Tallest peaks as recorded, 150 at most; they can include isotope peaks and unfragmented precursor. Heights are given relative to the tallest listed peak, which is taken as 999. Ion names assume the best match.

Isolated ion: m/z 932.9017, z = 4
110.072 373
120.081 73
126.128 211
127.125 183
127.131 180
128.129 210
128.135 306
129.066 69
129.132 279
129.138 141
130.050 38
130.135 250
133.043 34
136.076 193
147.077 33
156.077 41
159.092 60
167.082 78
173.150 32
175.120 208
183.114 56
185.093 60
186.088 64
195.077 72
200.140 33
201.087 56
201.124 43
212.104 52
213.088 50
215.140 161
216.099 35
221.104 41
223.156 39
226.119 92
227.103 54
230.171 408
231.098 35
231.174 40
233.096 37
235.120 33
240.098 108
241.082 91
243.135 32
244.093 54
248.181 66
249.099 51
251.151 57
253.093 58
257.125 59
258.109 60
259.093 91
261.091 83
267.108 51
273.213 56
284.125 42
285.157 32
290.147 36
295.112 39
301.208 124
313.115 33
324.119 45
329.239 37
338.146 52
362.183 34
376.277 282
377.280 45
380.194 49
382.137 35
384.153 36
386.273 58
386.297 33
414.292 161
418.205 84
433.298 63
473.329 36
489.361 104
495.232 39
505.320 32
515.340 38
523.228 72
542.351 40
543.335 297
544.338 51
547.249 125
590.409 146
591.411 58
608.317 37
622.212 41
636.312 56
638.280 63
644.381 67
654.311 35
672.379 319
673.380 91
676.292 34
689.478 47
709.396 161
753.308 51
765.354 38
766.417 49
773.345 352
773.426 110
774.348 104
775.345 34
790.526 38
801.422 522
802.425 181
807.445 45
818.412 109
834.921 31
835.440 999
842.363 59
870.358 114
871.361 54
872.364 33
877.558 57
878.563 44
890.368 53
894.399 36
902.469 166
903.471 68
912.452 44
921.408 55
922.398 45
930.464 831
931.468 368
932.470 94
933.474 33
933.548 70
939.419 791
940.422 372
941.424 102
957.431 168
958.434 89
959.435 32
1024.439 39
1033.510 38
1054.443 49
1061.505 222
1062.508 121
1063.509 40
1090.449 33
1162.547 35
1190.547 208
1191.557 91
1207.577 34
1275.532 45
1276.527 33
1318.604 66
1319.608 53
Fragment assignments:
110.07: Imm-H
126.13: reporter
127.13: reporter
127.13: reporter
128.13: reporter
128.14: reporter
129.13: reporter
129.14: reporter
130.14: reporter
175.12: y1
185.09: int. DP-CO
186.09: int. GQ
201.09: int. AE
213.09: int. DP
215.14: int. LE-CO
216.10: int. QD-CO
223.16: int. HL-CO
227.10: int. PE
230.17: tag ion
231.10: int. EE-CO
231.17: tag ion iso1
233.10: int. EM-CO
240.10: int. EQ-H2O
241.08: int. EE-H2O
243.14: int. LE
244.09: int. QD
249.10: int. EH-H2O
251.15: int. HL
253.09: int. HD
257.13: int. GQA
258.11: int. EQ
259.09: int. EE
261.09: int. EM
267.11: int. EH
273.21: a1
285.16: int. QVG
290.15: y2
301.21: b1
338.15: int. AEH
362.18: int. EHL-H2O
380.19: int. EHL
382.14: int. EHD
386.30: a2
414.29: b2
418.21: y3
515.34: a3
543.34: b3
544.34: b3 iso1
547.25: y4
644.38: a4
672.38: b4
673.38: b4 iso1
676.29: y5
773.35: y6
773.43: a5
774.35: y6 iso1
775.35: y6 iso2
801.42: b5
802.43: b5 iso1
842.36: y7-H3PO4
902.47: a6
903.47: a6 iso1
912.45: b6-H2O
930.46: b6
931.47: b6 iso1
932.47: b6 iso2
933.47: b6 iso3
939.42: y8-H3PO4
940.42: y8-H3PO4 iso1
941.42: y8-H3PO4 iso2
1033.51: a7
1054.44: y9-H3PO4
1061.51: b7
1062.51: b7 iso1
1063.51: b7 iso2
1162.55: a8
1190.55: b8
1191.56: b8 iso1
1318.60: b9
1319.61: b9 iso1
Assignment: [TMT6plex]-ALEEEEMEQVGQAEHLEEEHDPS[Phospho]PEEQDR, very strong, 99%
Modified residues: a TMT 6/10/11-plex tag on the N-terminus and phosphorylation on S23 | Chemical formula: C147[13C]4H232N40[15N]O65PS | Monoisotopic mass: 3727.5672 Da | Precursor error: +2.8 ppm | Bond coverage: 15 of 28 | Species: Mus musculus | Residues whose order the peaks leave open: V10-S23

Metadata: Taxonomy: Mus musculus. Conditions of this sample: strain: C57BL/6J; material: pancreatic islets.